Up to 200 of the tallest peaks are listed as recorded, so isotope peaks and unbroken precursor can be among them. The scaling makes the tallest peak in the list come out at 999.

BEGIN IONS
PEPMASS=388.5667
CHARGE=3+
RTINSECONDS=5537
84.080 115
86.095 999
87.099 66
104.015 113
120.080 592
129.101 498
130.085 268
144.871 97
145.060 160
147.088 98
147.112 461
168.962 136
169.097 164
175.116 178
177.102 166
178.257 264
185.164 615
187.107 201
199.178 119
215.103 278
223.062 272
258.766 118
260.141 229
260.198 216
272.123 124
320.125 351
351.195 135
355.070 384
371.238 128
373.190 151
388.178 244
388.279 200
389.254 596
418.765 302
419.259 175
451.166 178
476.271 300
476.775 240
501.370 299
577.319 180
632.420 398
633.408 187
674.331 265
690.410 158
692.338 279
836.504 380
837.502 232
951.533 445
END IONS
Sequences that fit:
1. IVDGFMKLLK [0.99]
Mods: none
Molecular formula: C55H94N12O13S
Monoisotopic mass: 1162.6784 Da
Precursor error: -0.1 ppm
Matched intensity: 61%
Observed mass: 1162.678 Da
Labelled peaks: 84.080 [imm K-17], 86.095 [imm L/I], 87.099 [imm L/I 13C], 120.080 [imm F], 129.101 [y1-18], 130.085 [y1-17], 147.112 [y1], 185.164 [a2], 187.107 [internal-VD-28], 215.103 [internal-VD], 260.141 [internal-MK], 260.198 [y2], 272.123 [internal-VDG], 320.125 [internal-DGF], 418.765 [y7(2+)], 451.166 [internal-DGFM], 476.271 [y8(2+)], 476.775 [y8(2+) 13C], 501.370 [y4], 632.420 [y5], 836.504 [y7], 837.502 [y7 13C], 951.533 [y8]

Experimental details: Experimental condition: organism: Saccharomyces cerevisiae. Digestion: trypsin. Fragmentation technique: HCD.